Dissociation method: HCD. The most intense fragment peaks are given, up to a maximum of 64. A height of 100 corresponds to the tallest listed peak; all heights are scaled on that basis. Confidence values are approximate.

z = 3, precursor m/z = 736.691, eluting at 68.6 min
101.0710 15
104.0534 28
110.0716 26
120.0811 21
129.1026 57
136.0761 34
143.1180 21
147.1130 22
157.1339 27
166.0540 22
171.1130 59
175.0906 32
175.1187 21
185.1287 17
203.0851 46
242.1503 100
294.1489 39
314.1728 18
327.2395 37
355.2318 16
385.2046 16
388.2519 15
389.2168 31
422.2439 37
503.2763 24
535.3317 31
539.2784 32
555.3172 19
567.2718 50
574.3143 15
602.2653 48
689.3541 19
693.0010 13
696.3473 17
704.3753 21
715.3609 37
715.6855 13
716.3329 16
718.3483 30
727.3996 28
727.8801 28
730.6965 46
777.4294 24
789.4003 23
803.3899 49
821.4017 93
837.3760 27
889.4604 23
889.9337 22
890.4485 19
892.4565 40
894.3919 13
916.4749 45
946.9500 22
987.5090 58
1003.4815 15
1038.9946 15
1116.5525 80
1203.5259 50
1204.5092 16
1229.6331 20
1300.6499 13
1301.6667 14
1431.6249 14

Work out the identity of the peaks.
* 166.0540 = y1 +M(+15.99)
* 294.1489 = y2 +K
* 422.2439 = y3 +K
* 535.3317 = y4 +I
* 777.4294 = y6 +NQ
* 389.2168 = y6^2
* 892.4565 = y7 +D
* 503.2763 = y8^2 +L
* 821.4017 = y13^2
* 889.9337 = y14^2 +H
* 946.9500 = y15^2 +N
* 1003.4815 = y16^2 +L
* 1038.9946 = y17^2 +A
* 203.0851 = b2 +MA
* 567.2718 = b5 +LNH
* 1203.5259 = b10
* 602.2653 = b10^2
* 1431.6249 = b12 +LD
* 716.3329 = b12^2
* 837.3760 = b14^2 +NQ
* 789.4003 = y13-CH4SO^2
* 175.0906 = a2
* 539.2784 = a5
* 715.3609 = p-CH4SO^3
* 730.6965 = p-H2O^3
* 157.1339 = internal AL-CO
* 185.1287 = internal AL
* 242.1503 = internal QI
* 101.0710 = Imm-Q
* 104.0534 = Imm-M
* 110.0716 = Imm-H
* 120.0811 = Imm-F
* 136.0761 = Imm-Y

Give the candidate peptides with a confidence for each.
MALNHPYFNDLDNQIKKM(+15.99) [high]

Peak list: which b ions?
b2, b5, b10, b12 and b14.

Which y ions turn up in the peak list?
y1, y2, y3, y4, y6, y7, y8, y13, y14, y15, y16 and y17.

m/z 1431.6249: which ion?
m/z 1431.6249 is assigned as b12, that is, the first 12 residues (MALNHPYFNDLD), charge 1+.